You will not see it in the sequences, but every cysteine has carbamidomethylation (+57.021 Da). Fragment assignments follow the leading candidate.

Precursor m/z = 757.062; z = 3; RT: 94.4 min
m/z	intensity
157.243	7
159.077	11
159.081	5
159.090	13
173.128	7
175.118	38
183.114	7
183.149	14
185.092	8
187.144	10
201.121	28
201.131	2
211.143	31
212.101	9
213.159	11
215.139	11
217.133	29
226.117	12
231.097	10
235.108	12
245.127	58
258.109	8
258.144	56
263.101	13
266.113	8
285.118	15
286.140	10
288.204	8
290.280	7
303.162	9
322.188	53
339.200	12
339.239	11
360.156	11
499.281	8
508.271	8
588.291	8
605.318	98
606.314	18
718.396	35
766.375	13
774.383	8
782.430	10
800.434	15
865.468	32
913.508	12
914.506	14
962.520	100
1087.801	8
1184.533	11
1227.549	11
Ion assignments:
m/z 175.118: y1+
m/z 322.188: y2+
m/z 508.271: y3+
m/z 605.318: y4+
m/z 303.162: y4++
m/z 718.396: y5+
m/z 865.468: y6+
m/z 962.520: y7+
m/z 263.101: b2+
m/z 360.156: b3+
m/z 914.506: b8+
m/z 588.291: y4-NH3+
m/z 235.108: a2+
m/z 183.149: int PL-CO
m/z 211.143: int PL
m/z 217.133: int PF-CO
m/z 231.097: int ET
m/z 245.127: int PF
m/z 339.239: int PLK
m/z 159.090: imm. W
Best match: FDPLKLAETYEPFLPWFR
Certainty: very high
Modifications: none; Elemental formula: C113H157N23O27; Calculated mass: 2268.1619 Da; Matched intensity: 62%; Cleavages seen: 10 of 17; Protein: Protein fucoxanthin chlorophyll a/c protein (PTTT1_LOCUS15975, A0A8J9X5E0); Position in protein: 50-67

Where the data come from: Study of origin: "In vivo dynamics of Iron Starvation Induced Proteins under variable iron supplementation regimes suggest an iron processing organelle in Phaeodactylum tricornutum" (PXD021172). The specimen is from Phaeodactylum tricornutum. Experimental condition: material: cells. Proteolysis was carried out with trypsin. Tandem mass spectra were obtained on Q Exactive Plus.